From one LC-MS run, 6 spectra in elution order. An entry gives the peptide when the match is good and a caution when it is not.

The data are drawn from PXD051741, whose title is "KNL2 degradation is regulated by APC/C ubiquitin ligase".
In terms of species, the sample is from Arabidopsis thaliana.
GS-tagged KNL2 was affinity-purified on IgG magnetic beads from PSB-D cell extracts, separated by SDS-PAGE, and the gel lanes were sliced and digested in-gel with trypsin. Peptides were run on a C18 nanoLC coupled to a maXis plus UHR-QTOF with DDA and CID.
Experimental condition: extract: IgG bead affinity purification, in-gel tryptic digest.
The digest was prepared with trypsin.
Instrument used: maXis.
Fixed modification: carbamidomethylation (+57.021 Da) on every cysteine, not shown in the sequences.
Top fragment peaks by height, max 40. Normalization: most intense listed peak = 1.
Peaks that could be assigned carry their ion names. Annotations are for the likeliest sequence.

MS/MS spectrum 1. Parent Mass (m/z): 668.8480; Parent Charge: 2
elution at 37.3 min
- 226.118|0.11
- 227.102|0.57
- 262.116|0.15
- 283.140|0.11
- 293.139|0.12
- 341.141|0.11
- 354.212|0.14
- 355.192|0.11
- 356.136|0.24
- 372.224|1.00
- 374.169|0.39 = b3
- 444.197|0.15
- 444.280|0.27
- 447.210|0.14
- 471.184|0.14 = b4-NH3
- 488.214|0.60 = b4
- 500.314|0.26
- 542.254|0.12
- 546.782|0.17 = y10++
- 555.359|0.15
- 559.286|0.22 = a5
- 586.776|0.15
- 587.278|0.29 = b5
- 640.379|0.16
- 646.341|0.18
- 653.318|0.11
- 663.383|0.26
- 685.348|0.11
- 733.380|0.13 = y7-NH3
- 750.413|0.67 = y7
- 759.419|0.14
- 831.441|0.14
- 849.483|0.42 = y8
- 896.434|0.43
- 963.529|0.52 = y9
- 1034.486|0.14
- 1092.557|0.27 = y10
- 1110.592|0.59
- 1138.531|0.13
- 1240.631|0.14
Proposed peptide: LMENVASIFQGK
How sure: 0.90
Backbone bonds with an ion: 4 of 11 | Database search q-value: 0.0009

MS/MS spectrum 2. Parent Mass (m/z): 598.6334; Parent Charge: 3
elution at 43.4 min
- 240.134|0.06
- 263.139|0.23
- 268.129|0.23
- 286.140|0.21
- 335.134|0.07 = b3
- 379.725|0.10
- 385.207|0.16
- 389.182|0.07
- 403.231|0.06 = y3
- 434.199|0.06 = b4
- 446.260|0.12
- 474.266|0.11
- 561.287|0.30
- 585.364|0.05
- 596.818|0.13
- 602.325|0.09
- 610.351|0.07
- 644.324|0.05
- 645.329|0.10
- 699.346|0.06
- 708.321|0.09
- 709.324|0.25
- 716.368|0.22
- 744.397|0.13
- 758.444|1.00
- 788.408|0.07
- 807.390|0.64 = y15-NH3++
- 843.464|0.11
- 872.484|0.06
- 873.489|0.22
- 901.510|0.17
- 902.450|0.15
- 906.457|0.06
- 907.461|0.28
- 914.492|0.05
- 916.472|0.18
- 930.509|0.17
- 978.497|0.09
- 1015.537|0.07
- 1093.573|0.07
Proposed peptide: YGNVSEVAALVQCVER
How sure: 0.60

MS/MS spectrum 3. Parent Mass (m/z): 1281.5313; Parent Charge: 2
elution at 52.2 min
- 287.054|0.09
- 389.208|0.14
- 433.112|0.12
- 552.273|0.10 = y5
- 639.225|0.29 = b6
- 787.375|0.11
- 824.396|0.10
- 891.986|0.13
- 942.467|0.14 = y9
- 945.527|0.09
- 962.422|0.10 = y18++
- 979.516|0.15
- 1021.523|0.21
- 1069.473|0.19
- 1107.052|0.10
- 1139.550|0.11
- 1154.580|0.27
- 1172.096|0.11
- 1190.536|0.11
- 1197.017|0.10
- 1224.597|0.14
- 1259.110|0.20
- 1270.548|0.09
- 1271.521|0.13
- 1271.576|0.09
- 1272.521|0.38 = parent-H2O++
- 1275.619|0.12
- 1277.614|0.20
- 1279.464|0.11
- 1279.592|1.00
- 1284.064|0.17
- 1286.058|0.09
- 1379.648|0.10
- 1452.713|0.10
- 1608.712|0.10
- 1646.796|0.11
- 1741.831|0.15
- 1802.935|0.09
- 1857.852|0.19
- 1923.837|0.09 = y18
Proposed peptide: SDSGEYPAFEDSYGDGVYAYQGGK
How sure: 0.60

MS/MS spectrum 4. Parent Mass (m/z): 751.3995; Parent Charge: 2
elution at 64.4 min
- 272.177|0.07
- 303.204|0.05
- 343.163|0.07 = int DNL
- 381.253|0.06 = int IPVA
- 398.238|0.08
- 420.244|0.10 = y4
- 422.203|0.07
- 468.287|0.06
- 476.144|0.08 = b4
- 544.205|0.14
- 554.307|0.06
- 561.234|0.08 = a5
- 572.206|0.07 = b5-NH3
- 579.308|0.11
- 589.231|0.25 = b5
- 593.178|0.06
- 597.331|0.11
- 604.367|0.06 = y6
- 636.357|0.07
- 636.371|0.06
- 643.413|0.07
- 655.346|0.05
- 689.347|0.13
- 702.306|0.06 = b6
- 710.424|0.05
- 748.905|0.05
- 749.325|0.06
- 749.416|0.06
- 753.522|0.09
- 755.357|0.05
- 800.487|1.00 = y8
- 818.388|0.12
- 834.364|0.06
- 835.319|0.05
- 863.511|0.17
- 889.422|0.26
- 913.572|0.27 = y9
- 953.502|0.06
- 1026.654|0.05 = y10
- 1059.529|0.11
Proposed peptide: DMDNLIPVAISSVK
How sure: 0.90
Backbone bonds with an ion: 5 of 13 | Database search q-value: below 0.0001

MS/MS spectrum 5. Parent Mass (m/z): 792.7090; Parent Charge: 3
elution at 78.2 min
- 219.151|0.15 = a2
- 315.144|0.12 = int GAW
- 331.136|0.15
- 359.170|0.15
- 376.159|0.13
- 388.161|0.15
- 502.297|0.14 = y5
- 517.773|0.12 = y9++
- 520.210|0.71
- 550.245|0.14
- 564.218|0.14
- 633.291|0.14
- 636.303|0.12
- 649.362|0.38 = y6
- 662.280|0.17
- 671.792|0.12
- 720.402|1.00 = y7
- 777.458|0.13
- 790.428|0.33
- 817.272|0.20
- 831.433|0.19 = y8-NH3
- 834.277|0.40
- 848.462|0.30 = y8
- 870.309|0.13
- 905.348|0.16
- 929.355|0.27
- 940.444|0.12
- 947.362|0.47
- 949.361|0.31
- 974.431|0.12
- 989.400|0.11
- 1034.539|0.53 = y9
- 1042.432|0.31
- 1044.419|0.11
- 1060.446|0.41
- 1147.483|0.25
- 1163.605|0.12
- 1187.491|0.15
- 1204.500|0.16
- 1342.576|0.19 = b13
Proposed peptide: VFDDSVESFTSGAWQAFGNALK
How sure: 0.60

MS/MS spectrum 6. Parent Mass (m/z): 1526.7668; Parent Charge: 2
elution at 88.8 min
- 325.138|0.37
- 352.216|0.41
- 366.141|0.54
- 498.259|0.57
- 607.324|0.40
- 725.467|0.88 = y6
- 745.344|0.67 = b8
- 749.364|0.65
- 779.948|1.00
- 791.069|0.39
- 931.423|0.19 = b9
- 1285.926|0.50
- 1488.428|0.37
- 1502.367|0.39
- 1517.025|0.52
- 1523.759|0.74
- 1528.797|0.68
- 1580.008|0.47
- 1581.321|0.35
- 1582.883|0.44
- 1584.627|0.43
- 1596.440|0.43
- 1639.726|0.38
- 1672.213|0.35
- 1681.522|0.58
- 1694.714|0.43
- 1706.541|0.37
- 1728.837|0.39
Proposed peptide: DSASVADVWPSTSAFDGYLSALSPIQLVR
How sure: 0.60